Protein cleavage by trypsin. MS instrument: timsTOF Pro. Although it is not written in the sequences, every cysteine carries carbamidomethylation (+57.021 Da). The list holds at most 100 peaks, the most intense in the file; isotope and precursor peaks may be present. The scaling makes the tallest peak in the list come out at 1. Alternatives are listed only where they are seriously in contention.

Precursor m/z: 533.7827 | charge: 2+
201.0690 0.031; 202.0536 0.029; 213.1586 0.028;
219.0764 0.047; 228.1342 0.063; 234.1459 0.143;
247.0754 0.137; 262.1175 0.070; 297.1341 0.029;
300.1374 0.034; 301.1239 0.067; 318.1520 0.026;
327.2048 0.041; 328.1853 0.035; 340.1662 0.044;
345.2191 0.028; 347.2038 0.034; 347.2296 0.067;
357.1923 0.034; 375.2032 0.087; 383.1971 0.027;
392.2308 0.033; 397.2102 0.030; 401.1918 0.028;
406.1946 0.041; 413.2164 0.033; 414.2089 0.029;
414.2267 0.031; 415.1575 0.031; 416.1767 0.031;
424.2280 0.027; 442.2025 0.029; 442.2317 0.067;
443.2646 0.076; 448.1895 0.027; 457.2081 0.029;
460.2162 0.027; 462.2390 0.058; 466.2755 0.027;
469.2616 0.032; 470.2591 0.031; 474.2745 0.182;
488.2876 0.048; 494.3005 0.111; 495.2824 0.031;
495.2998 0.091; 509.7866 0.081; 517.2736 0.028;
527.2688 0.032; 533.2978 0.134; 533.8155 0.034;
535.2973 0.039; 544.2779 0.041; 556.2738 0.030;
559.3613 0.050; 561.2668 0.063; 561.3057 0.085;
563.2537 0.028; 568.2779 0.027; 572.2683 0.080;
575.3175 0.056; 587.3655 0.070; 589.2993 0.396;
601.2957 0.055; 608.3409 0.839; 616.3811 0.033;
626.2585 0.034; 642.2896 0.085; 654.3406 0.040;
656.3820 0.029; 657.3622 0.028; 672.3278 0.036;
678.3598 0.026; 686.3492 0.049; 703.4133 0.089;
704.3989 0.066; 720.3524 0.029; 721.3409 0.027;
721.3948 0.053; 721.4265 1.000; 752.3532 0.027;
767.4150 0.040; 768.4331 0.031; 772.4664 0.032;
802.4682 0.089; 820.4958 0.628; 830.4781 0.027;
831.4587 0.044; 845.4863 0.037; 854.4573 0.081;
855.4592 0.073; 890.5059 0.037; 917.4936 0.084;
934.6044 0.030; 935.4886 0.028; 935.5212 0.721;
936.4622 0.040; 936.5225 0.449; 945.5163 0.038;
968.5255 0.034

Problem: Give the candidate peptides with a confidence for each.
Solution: MDVINFISK, probability 99%

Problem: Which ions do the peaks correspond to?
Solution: 213.1586: VI internal | 228.1342: IN internal | 234.1459: y2 | 247.0754: b2 | 262.1175: NF internal | 318.1520: a3 | 327.2048: VIN internal | 328.1853: DVI internal | 347.2296: y3 | 375.2032: INF internal | 442.2317: DVIN internal | 462.2390: NFIS internal | 474.2745: VINF internal | 488.2876: INFI internal | 494.3005: y4 | 608.3409: y5 | 703.4133: y6-H2O | 704.3989: y6-NH3 | 721.4265: y6 | 820.4958: y7 | 935.5212: y8 | 936.5225: y8 isotope

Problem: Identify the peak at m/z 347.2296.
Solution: The ion observed at m/z 347.2296 is y3. It represents the last 3 residues (ISK), charge 1+.

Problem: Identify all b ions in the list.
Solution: b2.

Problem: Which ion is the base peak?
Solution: The annotation at m/z 721.4265 is y6, which stands for the last 6 residues (INFISK), charge 1+.

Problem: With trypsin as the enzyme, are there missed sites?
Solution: No missed sites.